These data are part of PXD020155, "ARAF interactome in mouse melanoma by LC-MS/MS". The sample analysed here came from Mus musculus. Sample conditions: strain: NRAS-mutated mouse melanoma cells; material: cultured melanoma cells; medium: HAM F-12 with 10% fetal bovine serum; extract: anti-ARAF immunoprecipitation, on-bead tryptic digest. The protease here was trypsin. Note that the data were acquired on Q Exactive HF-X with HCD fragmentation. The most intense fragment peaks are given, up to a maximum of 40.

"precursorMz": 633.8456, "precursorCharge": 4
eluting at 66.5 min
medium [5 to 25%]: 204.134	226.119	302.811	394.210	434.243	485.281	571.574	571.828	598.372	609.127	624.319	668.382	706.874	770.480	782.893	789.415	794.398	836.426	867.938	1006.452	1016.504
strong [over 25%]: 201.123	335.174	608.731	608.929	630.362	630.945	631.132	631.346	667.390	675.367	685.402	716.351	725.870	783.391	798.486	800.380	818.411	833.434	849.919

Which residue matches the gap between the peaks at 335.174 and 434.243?
Observed difference: 99.069. Matching residue: valine (V). Residue mass: 99.068.

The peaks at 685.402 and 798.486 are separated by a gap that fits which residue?
The distance between the peaks is 113.084, which fits the residue mass of leucine or isoleucine (L/I), 113.084.

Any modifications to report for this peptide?
None.

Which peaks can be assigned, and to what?
204.134: y2 +GK; 335.174: y3 +M; 434.243: y4 +V; 630.362: y6 +PV; 1016.504: y10; 725.870: y14^2; 782.893: y15^2 +N; 818.411: y16^2 +A; 867.938: y17^2 +V; 485.281: b4; 598.372: b5 +L; 685.402: b6 +S; 798.486: b7 +L; 667.390: b6-H2O; 668.382: b6-NH3; 201.123: internal LS; 783.391: y15^2 M+1

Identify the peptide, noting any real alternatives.
RNITLSLVANPSHLEAADPVVMGK (confidence 0.99)

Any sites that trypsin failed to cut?
Missed sites: 1, after R1.

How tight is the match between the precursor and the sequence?
Since the calculated m/z is 633.8455, the error works out to +0.1 ppm.